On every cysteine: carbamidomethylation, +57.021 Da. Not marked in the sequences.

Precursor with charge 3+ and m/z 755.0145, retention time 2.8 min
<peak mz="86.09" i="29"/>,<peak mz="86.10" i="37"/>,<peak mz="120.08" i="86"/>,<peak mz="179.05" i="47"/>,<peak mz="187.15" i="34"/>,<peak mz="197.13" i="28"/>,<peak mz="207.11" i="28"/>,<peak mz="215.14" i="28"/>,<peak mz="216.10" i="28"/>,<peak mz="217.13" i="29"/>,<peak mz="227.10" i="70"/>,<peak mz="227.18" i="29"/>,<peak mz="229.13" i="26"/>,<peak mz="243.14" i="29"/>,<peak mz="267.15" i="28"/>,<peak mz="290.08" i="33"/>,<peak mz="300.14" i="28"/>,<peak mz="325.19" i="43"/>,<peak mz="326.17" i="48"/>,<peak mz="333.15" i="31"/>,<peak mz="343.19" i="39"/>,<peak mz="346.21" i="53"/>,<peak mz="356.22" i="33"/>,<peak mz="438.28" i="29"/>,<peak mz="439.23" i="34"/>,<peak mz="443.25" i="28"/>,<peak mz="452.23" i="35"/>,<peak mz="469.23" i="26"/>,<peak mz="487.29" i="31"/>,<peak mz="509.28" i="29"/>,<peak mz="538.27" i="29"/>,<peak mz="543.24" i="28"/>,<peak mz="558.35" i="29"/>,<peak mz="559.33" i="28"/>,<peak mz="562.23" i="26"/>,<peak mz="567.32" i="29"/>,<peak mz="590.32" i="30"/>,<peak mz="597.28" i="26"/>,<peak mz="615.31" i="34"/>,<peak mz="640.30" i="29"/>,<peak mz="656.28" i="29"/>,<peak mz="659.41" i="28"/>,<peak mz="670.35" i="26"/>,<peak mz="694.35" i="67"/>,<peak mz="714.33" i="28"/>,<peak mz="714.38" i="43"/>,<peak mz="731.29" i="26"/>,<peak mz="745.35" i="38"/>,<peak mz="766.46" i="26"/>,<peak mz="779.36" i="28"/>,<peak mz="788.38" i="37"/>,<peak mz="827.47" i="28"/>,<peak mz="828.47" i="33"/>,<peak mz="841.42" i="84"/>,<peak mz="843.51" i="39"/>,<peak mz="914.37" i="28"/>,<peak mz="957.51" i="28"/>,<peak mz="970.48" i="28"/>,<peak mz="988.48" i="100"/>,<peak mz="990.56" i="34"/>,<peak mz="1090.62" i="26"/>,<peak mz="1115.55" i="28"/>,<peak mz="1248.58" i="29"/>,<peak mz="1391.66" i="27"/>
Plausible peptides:
1) TLQAMNELDMGAFFNAYAQK (confidence 90%)
Modifications: none | Chemical formula: C100H151N25O31S2 | Calculated monoisotopic mass: 2262.0449 Da | Explained intensity: 27% | Protein: Urease accessory protein UreF (ureF, A0AAW8XD66) | Location: 134-153 | Measured neutral mass: 2262.022 Da
Fragment ions:
86.09 → L/I immonium
120.08 → F immonium
215.14 → b2
325.19 → b3-H2O
326.17 → b3-NH3
343.19 → b3
346.21 → y3
509.28 → y4
694.35 → y6
841.42 → y7
988.48 → y8

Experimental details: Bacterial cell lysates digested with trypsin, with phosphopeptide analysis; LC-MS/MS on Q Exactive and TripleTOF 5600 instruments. Recorded for this sample: organism: Helicobacter pylori. The digestion used trypsin.